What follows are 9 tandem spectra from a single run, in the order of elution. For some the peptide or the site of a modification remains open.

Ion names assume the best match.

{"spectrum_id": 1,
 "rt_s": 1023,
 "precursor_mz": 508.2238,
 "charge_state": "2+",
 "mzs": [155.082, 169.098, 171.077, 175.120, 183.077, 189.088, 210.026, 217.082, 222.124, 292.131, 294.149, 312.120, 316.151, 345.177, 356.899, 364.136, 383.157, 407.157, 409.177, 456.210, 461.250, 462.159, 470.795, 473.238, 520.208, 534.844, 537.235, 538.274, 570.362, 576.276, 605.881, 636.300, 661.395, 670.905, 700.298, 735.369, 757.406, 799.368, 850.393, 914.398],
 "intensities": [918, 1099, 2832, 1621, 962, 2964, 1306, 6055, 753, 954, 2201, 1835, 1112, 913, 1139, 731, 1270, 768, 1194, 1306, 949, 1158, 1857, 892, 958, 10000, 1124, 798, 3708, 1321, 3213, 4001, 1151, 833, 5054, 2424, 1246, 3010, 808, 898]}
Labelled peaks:
y2 +M(+15.99)K 294.15
y3 +D 409.18
y4 +Q 537.24
y5 +Y 700.30
y6 +V 799.37
y7 +D 914.40
b2 +TD 217.08
b3 +V 316.15
y3-CH4SO 345.18
y4-CH4SO 473.24
y4-NH3 520.21
y5-CH4SO 636.30
y6-CH4SO 735.37
y7-CH4SO 850.39
a2 189.09
int YQD 407.16
Peptide matches:
- TDVYQDM(+15.99)K (prob. 0.99)
Chemical formula: C42H66N10O17S
Monoisotopic mass: 1014.4328 Da
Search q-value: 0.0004
Protein match: Phosphoinositide phospholipase C (plc, I6PEB9)

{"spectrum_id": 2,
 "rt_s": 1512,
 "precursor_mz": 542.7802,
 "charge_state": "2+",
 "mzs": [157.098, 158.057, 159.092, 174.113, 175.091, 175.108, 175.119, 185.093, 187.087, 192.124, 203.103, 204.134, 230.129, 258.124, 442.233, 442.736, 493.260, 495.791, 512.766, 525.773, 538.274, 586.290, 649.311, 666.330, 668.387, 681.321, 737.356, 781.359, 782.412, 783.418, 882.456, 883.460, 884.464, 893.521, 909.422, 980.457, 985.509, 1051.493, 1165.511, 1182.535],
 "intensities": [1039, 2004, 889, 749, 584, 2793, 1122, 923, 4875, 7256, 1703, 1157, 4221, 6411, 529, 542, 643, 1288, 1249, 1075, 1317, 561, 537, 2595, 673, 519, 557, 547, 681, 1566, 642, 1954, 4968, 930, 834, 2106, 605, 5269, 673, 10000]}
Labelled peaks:
y7 882.46
b2 +TT 203.10
b2-H2O 185.09
a2 175.11
Peptide matches:
- TTTDLDKYK (prob. 0.60)

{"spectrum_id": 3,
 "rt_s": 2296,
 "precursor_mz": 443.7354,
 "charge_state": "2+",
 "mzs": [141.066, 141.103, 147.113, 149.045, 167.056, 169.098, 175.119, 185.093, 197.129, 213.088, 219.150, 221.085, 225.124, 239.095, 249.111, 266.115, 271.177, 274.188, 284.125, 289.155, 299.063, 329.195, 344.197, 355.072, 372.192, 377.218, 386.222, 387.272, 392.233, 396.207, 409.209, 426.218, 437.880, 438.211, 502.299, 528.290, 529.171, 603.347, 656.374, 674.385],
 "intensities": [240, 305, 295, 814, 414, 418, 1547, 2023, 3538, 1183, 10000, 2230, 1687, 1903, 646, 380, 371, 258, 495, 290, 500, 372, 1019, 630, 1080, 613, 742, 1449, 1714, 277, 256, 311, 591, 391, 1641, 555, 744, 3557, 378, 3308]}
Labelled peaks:
y1 +R 175.12
y3 +VL 387.27
y4 +D 502.30
y5 +T 603.35
y6 +A 674.39
y7++ +P 386.22
b2 +DP 213.09
b3 +A 284.13
y2-NH3 271.18
y6-H2O 656.37
y7-H2O++ 377.22
b3-H2O 266.12
a2 185.09
Peptide matches:
- DPATDVLR (prob. 0.99)
Chemical formula: C37H63N11O14
Monoisotopic mass: 885.4556 Da
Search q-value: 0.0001
Protein match: C2 domain-containing protein (CHLRE_01g002451v5, A0A2K3E4Y3)

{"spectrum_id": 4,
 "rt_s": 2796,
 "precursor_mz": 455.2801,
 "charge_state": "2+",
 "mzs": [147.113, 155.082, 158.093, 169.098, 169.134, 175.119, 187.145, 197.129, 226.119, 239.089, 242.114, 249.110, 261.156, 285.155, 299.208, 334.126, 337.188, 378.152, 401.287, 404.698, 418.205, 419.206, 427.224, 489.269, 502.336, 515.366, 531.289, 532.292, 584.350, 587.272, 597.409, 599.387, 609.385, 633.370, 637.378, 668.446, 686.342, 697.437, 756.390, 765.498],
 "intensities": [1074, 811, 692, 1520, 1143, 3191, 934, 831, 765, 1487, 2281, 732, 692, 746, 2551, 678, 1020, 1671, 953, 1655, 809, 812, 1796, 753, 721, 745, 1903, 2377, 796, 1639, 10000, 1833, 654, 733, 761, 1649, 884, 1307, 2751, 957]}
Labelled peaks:
y1 +R 175.12
y3 +LI 401.29
y5 +PV 597.41
y5++ 299.21
y6 +A 668.45
y7 +P 765.50
b3 +SGP 242.11
y1-NH3 158.09
int GPA 226.12
Peptide matches:
- SGPAPVLIR (prob. 0.99)
Chemical formula: C41H72N12O11
Monoisotopic mass: 908.5444 Da
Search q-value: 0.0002
Protein match: Hydroxyproline O-arabinosyltransferase-like domain-containing protein (CHLRE_12g531450v5, A8IVX4)

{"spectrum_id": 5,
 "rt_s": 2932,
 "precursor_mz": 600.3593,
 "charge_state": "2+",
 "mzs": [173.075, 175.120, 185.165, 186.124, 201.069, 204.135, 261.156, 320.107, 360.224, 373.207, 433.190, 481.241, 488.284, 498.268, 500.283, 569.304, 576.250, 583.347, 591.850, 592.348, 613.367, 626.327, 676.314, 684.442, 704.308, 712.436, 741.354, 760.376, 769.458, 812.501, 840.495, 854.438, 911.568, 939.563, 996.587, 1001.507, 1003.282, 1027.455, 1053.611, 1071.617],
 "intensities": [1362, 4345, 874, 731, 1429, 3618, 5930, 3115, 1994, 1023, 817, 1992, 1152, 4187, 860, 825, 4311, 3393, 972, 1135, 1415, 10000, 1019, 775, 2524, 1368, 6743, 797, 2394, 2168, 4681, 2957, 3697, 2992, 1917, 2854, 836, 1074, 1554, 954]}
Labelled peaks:
y2 +GK 204.14
y3 +G 261.16
y4 +V 360.22
y6 +GA 488.28
b4 500.28
b5 +L 613.37
b6 +V 712.44
b7 +G 769.46
b8 +A 840.50
b9 +V 939.56
b10 +G 996.59
b11 +G 1053.61
y2-H2O 186.12
a6 684.44
a8 812.50
a9 911.57
precursor-NH3++ 591.85
precursor-NH3++ isotope 592.35
Peptide matches:
- RLTELVGAVGGK (prob. 0.99)
Chemical formula: C52H94N16O16
Monoisotopic mass: 1198.7034 Da
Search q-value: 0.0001

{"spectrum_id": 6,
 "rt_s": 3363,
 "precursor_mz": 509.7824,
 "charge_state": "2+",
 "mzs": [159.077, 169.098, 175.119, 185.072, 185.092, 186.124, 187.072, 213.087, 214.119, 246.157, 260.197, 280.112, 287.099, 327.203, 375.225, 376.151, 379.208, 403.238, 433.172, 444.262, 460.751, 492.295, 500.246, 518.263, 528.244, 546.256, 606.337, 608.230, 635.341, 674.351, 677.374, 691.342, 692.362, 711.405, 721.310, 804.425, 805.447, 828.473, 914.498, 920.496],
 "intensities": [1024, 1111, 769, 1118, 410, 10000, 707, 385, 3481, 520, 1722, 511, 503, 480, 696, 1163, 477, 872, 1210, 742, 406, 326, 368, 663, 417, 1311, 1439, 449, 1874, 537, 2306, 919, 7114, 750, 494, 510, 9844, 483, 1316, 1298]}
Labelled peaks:
y2 +LK 260.20
y3 +D 375.23
y5 +PY 635.34
y6 +G 692.36
y7 +I 805.45
b2 +NV 214.12
b3 +I 327.20
y6-H2O 674.35
a2 186.12
int PYD 376.15
int GPYD 433.17
Peptide matches:
- NVIGPYDLK (prob. 0.99)
Chemical formula: C47H75N11O14
Monoisotopic mass: 1017.5495 Da
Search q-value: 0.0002
Protein match: Rieske domain-containing protein (CHLRE_10g450550v5, A0A2K3DB48)

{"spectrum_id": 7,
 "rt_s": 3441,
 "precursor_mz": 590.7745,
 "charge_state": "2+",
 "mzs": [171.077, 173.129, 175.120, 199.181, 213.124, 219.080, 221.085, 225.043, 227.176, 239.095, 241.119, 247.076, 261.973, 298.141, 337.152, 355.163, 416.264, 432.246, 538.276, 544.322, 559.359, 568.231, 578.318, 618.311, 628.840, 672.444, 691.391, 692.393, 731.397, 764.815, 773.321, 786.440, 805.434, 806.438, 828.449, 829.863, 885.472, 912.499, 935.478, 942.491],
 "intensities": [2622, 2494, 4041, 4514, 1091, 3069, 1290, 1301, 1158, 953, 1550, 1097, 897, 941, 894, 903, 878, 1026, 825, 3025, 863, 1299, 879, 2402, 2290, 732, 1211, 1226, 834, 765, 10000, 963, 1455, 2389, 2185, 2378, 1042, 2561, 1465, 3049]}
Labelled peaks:
y1 +R 175.12
y4 +AGL 416.26
y6 +GA 544.32
y7 +F 691.39
y8 +N 805.43
b2 +DM 247.08
a2 219.08
Peptide matches:
- DMENFGAAGLR (prob. 0.99)
Chemical formula: C49H77N15O17S
Monoisotopic mass: 1179.5343 Da
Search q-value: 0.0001
Protein match: Phospholipid-transporting ATPase (CHLRE_12g536000v5, A0A2K3D560)

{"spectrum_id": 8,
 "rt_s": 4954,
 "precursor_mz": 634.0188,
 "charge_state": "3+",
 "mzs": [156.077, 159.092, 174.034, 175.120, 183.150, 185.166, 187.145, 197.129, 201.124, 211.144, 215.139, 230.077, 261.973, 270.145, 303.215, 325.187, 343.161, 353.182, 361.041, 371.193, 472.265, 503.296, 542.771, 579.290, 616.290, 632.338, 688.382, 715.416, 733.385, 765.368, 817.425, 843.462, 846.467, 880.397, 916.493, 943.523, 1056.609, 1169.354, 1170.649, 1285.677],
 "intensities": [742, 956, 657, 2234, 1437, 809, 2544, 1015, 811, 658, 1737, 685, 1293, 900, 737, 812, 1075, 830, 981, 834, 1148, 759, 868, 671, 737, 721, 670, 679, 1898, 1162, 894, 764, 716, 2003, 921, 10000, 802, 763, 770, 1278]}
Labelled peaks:
y1 +R 175.12
y2 +K 303.22
y4 +AE 503.30
y5 +E 632.34
y6 +T 733.39
y7 +I 846.47
y8 +P 943.52
y8++ 472.27
y9 +L 1056.61
y10 +N 1170.65
y11 +D 1285.68
y15++ 843.46
b2 +IT 215.14
b2-H2O 197.13
b4-H2O 371.19
a2 187.15
int LP-CO 183.15
int SL 201.12
int LP 211.14
int DN 230.08
int NLP 325.19
int LDN 343.16
Peptide matches:
- ITSSLLDNLPITEAEKR (prob. 0.99)
Chemical formula: C82H142N22O29
Monoisotopic mass: 1899.0313 Da
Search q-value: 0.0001
Protein match: Uncharacterized protein (CHLRE_16g659900v5, A8J8M4)

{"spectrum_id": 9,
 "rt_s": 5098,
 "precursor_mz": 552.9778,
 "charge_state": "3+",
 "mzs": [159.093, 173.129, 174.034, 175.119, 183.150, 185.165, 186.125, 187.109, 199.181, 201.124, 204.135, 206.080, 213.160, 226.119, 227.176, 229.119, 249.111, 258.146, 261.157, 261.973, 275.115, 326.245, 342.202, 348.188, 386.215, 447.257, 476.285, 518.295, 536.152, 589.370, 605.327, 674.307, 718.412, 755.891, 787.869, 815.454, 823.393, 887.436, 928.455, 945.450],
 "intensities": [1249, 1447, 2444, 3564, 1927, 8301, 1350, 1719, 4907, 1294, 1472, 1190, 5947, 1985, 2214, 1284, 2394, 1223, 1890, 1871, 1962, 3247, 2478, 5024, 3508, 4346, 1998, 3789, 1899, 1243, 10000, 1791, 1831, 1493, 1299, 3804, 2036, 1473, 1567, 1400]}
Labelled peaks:
y2 +NK 261.16
y3 +S 348.19
y4 +V 447.26
y5 +A 518.30
y6 +S 605.33
y7 +I 718.41
b2 +VL 213.16
b3 +L 326.25
a2 185.17
int IS-CO 173.13
int VS 187.11
int LL-CO 199.18
int IS 201.12
int LL 227.18
int LD 229.12
int SAV 258.15
int LLD 342.20
Peptide matches:
- VLLLDVNGDISAVSNK (prob. 0.99)
Chemical formula: C72H125N19O25
Monoisotopic mass: 1655.9094 Da
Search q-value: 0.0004
Protein match: Uncharacterized protein (CHLRE_02g093650v5, A8I9I9)

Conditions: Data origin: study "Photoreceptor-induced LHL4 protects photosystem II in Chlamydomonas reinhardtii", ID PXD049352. Sample origin: Chlamydomonas reinhardtii. The peptides come from proteins digested with trypsin. Source instrument: Orbitrap Exploris 480.